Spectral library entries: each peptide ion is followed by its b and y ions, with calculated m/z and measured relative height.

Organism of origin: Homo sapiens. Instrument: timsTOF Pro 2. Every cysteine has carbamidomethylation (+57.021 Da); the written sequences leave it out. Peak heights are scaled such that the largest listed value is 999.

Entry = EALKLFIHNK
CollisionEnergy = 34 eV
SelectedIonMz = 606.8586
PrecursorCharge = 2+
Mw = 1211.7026
mz intensity annotation
899.546 999 y7
511.299 928 y4
261.156 874 y2
555.350 678 b5
658.367 660 y5
398.215 410 y3
771.451 375 y6

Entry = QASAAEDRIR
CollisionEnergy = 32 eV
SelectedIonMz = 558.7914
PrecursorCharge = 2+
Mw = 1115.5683
mz intensity annotation
288.203 999 y2
287.135 691 b3
942.464 670 b9
200.103 574 b2
829.380 531 b8
444.304 500 y3
559.331 383 y4
830.448 372 y7
688.374 361 y5
558.252 128 b6
988.517 117 y9
358.172 106 b4
917.480 106 y8

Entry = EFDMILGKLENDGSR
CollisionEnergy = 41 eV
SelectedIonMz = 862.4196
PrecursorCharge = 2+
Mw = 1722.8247
mz intensity annotation
523.186 999 b4
918.464 984 y8
636.270 767 b5
677.285 709 y6
1088.569 709 y10
262.151 666 y2
975.485 666 y9
790.369 579 y7
392.145 521 b3
1405.667 521 b12
1047.554 348 b9
277.118 319 b2
548.242 290 y5
1201.654 203 y11
1447.721 174 y13
319.172 145 y3
934.470 145 b8

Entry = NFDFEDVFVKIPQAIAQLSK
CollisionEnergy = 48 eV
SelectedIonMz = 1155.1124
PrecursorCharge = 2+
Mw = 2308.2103
mz intensity annotation
730.446 999 y7
867.352 830 b7
1354.668 610 b11
524.214 542 b4
1196.736 440 y11
1650.816 390 b14
262.119 356 b2
475.287 356 y4
955.557 356 y9
1541.941 339 y14
659.409 186 y6
1014.420 169 b8
1113.489 169 b9
1295.805 169 y12
1442.873 169 y13

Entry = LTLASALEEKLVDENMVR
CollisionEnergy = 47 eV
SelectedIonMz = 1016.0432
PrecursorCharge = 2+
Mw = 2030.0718
mz intensity annotation
670.413 999 b7
1268.746 830 b12
557.329 813 b6
975.493 779 y8
648.313 610 y5
1383.773 474 b13
799.456 423 b8
1232.630 390 y10
1545.794 356 y13
763.340 339 y6
1361.673 237 y11
486.292 220 b5
1169.678 203 b11
519.271 186 y4
1103.588 186 y9
928.499 169 b9
1632.826 169 y14

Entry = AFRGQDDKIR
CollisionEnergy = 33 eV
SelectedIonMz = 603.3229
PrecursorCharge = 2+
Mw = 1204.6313
mz intensity annotation
531.325 999 y4
790.348 830 b7
416.298 692 y3
675.321 645 b6
432.235 430 b4
646.352 430 y5
288.203 400 y2
375.214 384 b3
560.294 384 b5
831.432 353 y7
918.443 154 b8

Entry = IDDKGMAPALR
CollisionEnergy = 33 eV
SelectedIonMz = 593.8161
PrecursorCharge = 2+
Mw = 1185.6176
mz intensity annotation
715.392 999 y7
527.330 931 y5
529.262 796 b5
456.293 481 y4
658.370 458 y6
344.145 398 b3
958.514 353 y9
359.240 323 y3
1073.541 188 y10
899.429 165 b9
843.487 75 y8

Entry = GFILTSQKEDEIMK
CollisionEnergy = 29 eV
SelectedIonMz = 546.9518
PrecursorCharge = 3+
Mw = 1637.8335
mz intensity annotation
892.444 999 y7
764.349 985 y6
604.795 835 y10^2
554.271 753 y9^2
1107.535 671 y9
318.181 630 b3
661.337 602 y11^2
446.726 438 y7^2
510.755 397 y8^2
278.153 383 y2
1020.503 356 y8
391.237 287 y3
520.280 178 y4
1208.583 150 y10
635.307 137 y5
717.879 137 y12^2

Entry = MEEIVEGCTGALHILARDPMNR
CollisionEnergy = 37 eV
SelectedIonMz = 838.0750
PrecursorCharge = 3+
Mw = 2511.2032
mz intensity annotation
517.255 999 y4
602.285 975 b5
390.133 951 b3
503.217 939 b4
1005.504 530 y18^2
1062.046 493 y19^2
891.449 433 y16^2
955.970 301 y17^2
731.328 265 b6
788.349 253 b7
972.504 132 y8

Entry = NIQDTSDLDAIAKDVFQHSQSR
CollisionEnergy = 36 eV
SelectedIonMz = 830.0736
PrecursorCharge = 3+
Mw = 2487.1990
mz intensity annotation
1131.043 999 y20^2
750.862 711 b14^2
915.461 587 y16^2
356.193 566 b3
494.752 546 y8^2
1302.655 546 y11
708.373 525 y12^2
471.220 515 b4
1067.014 505 y19^2
228.134 474 b2
743.892 453 y13^2
889.427 453 y7
572.267 443 b5
958.977 433 y17^2
873.931 422 b16^2
1009.500 402 y18^2
1103.523 402 y9
477.242 381 y4
445.217 350 y7^2
1231.618 330 y10
614.300 309 y5
988.496 288 y8
651.831 258 y11^2
800.397 247 b15^2
801.405 227 y14^2
1114.035 216 b20^2
857.947 124 y15^2
1415.739 113 y12
659.299 103 b6
742.359 103 y6
1073.475 103 b10
1486.776 103 y13